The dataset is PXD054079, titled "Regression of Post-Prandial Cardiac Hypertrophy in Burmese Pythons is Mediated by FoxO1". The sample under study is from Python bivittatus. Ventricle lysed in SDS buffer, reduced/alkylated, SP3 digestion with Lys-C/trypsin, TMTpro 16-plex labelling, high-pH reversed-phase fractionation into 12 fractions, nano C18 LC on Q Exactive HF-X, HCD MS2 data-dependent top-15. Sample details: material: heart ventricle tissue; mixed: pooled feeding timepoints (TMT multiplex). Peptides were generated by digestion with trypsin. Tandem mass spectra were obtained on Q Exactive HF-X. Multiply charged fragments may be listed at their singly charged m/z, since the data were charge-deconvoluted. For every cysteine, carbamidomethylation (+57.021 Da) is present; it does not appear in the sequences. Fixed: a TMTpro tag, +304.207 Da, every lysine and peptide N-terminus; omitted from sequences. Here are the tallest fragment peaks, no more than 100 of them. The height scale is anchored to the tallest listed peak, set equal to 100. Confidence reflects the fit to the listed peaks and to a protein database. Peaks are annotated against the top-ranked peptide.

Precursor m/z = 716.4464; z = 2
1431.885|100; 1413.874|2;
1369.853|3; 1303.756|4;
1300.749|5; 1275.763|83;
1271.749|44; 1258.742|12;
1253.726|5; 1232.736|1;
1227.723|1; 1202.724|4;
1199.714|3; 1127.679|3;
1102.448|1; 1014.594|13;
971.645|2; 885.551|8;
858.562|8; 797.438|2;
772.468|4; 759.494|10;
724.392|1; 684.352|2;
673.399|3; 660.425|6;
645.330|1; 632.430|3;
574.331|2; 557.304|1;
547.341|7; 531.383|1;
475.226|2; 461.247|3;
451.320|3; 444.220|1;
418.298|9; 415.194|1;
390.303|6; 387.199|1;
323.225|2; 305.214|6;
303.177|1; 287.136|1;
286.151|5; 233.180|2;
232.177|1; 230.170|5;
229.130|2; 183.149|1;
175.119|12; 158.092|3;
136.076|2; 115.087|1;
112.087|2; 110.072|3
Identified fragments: {"175.119": "y1", "303.177": "y3", "461.247": "y5", "574.331": "y6", "673.399": "y7", "772.468": "y8", "885.551": "y9", "1014.594": "y10", "418.298": "b1", "547.341": "b2", "660.425": "b3", "759.494": "b4", "858.562": "b5", "971.645": "b6", "158.092": "y1-17", "229.130": "y2-17", "286.151": "y3-17", "387.199": "y4-17", "444.220": "y5-17", "557.304": "y6-17", "390.303": "a1", "632.430": "a3", "1431.885": "parent", "287.136": "int(GTGA)", "112.087": "imm R-17", "305.214": "cleaved tag"}
Call: IEIVVLGTGAR
Probability: 99%
Monoisotopic mass: 1430.8782 Da | Share of listed intensity explained: 52% | Bond coverage: 8 of 10 | From protein: NADH dehydrogenase [ubiquinone] 1 alpha subcomplex assembly factor 3 (NDUFAF3, A0A9F5IRL0) | Location: 110-120 | Measured neutral mass: 1430.878 Da